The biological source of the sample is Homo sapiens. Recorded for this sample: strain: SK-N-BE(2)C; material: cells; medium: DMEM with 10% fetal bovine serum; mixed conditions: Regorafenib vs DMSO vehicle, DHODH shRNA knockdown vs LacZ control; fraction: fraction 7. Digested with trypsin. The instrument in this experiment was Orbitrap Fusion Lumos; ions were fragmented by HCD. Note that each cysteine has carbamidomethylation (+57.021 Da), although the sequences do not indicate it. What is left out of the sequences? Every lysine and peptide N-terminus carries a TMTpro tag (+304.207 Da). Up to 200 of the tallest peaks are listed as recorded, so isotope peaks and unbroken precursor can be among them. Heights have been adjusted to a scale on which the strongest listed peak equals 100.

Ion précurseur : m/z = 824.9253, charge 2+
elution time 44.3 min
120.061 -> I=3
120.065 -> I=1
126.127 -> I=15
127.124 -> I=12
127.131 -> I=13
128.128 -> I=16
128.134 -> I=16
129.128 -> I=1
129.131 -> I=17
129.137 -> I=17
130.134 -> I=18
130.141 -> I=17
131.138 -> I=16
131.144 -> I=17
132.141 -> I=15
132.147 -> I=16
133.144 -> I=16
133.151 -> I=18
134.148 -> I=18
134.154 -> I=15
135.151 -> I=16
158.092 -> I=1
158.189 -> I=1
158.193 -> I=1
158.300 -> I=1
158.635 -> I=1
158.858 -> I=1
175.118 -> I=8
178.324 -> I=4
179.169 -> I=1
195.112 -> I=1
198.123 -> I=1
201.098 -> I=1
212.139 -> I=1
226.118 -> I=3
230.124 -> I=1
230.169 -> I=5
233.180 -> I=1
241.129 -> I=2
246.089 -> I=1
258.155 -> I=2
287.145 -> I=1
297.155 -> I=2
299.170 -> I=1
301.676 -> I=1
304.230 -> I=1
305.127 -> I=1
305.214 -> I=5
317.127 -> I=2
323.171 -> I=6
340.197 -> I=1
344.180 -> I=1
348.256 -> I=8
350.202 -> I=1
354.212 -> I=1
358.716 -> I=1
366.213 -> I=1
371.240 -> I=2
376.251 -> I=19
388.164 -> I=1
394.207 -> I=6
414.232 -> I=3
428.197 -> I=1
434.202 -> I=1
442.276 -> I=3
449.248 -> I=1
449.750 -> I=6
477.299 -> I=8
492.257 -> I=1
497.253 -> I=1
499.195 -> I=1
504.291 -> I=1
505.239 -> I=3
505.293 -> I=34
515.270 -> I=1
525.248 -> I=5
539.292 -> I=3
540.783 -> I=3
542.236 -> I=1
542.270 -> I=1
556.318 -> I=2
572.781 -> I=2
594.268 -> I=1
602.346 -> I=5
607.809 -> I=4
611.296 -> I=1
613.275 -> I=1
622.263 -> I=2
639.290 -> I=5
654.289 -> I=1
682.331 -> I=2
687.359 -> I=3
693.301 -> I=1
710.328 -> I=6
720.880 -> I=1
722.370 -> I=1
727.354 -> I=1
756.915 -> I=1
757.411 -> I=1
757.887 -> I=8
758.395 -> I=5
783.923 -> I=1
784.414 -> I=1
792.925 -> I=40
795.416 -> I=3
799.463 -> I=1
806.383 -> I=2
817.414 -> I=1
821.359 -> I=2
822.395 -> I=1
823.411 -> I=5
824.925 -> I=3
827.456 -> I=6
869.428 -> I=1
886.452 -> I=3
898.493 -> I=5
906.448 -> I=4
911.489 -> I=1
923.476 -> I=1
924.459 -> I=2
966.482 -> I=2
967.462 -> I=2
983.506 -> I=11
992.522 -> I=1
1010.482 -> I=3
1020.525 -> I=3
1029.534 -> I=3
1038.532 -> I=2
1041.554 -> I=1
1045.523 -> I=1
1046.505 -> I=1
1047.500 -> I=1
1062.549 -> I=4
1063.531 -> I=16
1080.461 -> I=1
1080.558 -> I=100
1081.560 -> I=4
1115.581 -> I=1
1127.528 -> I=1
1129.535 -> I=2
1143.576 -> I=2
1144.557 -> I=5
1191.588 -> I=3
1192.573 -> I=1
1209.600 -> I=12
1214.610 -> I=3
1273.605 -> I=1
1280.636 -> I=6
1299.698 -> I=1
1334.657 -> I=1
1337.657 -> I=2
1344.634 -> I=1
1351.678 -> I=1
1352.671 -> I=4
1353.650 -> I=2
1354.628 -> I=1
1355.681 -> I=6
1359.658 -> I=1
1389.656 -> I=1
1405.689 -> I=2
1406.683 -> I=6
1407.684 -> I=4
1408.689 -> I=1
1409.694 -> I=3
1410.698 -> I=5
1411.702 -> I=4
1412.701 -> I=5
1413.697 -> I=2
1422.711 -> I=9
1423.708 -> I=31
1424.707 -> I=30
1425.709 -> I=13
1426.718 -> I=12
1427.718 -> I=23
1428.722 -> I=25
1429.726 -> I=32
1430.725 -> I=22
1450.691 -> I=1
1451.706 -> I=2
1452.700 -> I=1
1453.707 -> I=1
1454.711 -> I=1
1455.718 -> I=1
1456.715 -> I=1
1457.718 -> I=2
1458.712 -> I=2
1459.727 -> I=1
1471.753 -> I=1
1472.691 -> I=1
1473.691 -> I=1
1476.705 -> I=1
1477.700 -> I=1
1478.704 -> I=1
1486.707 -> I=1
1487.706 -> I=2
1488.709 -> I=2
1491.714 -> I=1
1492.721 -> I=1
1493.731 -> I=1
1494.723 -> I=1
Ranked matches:
* AEPPQAMNALM[Oxidation]R 0.99
Modified residues: oxidation on M11
Molecular formula: C63[13C]7H118N18[15N]2O21S2
Theoretical neutral mass: 1647.8397 Da
Precursor mass error: -2.2 ppm
Fragment assignments:
175.118: y1
822.395: y7
1047.500: y9
1144.557: y10
572.781: y10 2+
1273.605: y11
376.251: b1
505.293: b2
602.346: b3
827.456: b5
898.493: b6
1029.534: b7
1143.576: b8
1214.610: b9
158.092: y1-NH3
258.155: y2-CH4SO
305.127: y2-NH3
371.240: y3-CH4SO
442.276: y4-CH4SO
556.318: y5-CH4SO
687.359: y6-CH4SO
758.395: y7-CH4SO
886.452: y8-CH4SO
983.506: y9-CH4SO
1080.558: y10-CH4SO
1127.528: y10-NH3
540.783: y10-CH4SO 2+
1209.600: y11-CH4SO
1457.718: b11-NH3
348.256: a1
477.299: a2
799.463: a5
1115.581: a8
792.925: precursor-CH4SO 2+
824.925: precursor 2+
305.214: intact tag
126.127: tag reporter
127.124: tag reporter
127.131: tag reporter
128.128: tag reporter
128.134: tag reporter
129.128: tag reporter
129.131: tag reporter
129.137: tag reporter
130.134: tag reporter
130.141: tag reporter
131.138: tag reporter
131.144: tag reporter
132.141: tag reporter
132.147: tag reporter
133.144: tag reporter
133.151: tag reporter
134.148: tag reporter
134.154: tag reporter
135.151: tag reporter
1081.560: y10-CH4SO isotope
1458.712: b11-NH3 isotope
1459.727: b11-NH3 2nd isotope